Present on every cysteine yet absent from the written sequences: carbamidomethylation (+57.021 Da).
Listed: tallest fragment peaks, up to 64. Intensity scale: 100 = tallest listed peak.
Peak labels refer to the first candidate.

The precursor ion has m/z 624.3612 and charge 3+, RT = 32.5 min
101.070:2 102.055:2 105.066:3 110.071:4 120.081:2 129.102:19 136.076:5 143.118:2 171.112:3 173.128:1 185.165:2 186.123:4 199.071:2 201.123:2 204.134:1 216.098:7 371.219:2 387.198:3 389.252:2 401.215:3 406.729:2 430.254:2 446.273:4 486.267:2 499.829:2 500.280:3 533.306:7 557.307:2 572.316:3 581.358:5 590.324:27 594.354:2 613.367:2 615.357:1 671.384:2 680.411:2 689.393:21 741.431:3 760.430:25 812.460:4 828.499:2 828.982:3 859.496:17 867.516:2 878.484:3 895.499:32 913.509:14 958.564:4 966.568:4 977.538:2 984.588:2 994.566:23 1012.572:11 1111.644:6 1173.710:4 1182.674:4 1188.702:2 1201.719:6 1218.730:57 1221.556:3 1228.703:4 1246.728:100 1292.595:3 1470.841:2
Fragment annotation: y2 +GK = 204.13, y4 +GK = 389.25, y5 +G = 446.27, y6 +S = 533.31, y7 +G = 590.32, y8 +V = 689.39, y9 +A = 760.43, y10 +V = 859.50, y10++ = 430.25, y11 +V = 958.56, y16 = 1470.84, y18++ +GK = 828.50, b2 +SQ = 216.10, b4 +GK = 401.22, b5 +V = 500.28, b6 +L = 613.37, b7 +Q = 741.43, b7++ = 371.22, b8 +A = 812.46, b8++ = 406.73, b9 +T = 913.51, b10 +V = 1012.57, b11 +V = 1111.64, b12 +A = 1182.67, y1-H2O = 129.10, y2-H2O = 186.12, y7-H2O = 572.32, y8-H2O = 671.38, y13-NH3++ = 557.31, b2-NH3 = 199.07, b9-H2O = 895.50, b10-H2O = 994.57, a10 = 984.59, internal VA-CO = 143.12, internal VA = 171.11, internal TV-CO = 173.13, internal TV = 201.12, immonium Q = 101.07
Call: SQGKVLQATVVAVGSGGKGK
Confidence in the match: 99%
Mods: none | Monoisotopic mass: 1870.0636 Da | Mass error: -1.0 ppm | Matched intensity: 54% | Backbone bonds with an ion: 15 of 19 | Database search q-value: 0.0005 | Precursor neutral mass: 1870.062 Da | Residues whose order the peaks leave open: S1-Q2, G3-K4, G17-K18, G19-K20

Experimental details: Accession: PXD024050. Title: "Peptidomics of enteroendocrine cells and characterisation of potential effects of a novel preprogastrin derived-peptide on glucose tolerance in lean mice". The sample was prepared from Mus musculus. No protease was used to prepare these peptides. Acquisition was done on Q Exactive.